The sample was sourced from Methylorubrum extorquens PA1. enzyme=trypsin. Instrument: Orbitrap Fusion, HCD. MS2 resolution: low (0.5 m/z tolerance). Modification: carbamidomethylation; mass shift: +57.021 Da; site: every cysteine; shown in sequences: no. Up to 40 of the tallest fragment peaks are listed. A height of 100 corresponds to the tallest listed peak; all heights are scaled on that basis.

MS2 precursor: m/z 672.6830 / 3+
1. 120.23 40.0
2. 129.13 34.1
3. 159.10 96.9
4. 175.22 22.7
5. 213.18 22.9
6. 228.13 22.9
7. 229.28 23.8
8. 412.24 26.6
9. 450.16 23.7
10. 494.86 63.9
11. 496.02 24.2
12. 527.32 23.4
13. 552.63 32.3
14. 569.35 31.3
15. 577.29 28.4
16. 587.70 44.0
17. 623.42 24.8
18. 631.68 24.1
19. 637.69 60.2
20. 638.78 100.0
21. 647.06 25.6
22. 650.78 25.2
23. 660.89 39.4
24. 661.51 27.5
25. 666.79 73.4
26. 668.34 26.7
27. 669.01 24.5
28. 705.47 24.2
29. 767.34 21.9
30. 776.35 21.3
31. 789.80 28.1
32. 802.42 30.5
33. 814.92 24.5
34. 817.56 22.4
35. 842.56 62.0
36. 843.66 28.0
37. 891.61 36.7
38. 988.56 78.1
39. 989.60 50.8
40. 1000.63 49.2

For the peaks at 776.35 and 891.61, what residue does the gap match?
Here the gap is 115.26, a match for aspartate (D) with its residue mass of 115.03.

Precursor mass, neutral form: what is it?
The m/z less the proton mass (1.00728), all multiplied by 3, is 2015.027 Da.

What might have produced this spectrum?
- RAPSILFGWPDAQAETTR (firm, 99%)

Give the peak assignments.
175.22 is y1 +R, 577.29 is y5, 705.47 is y6 +Q, 776.35 is y7 +A, 891.61 is y8 +D, 988.56 is y9 +P, 494.86 is y9++, 587.70 is y10++ +W, 228.13 is b2 +RA, 412.24 is b4 +PS, 842.56 is b8, 129.13 is a1, 666.79 is prec-H2O+++, 120.23 is Imm-F, 159.10 is Imm-W, 843.66 is b8 M+1, 989.60 is y9 M+1

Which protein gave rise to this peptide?
Cytochrome ubiquinol oxidase subunit I (KEC54_21650, A0AAX3WBQ8), residues 269 to 286 (not unique: other genes encoding it, 1).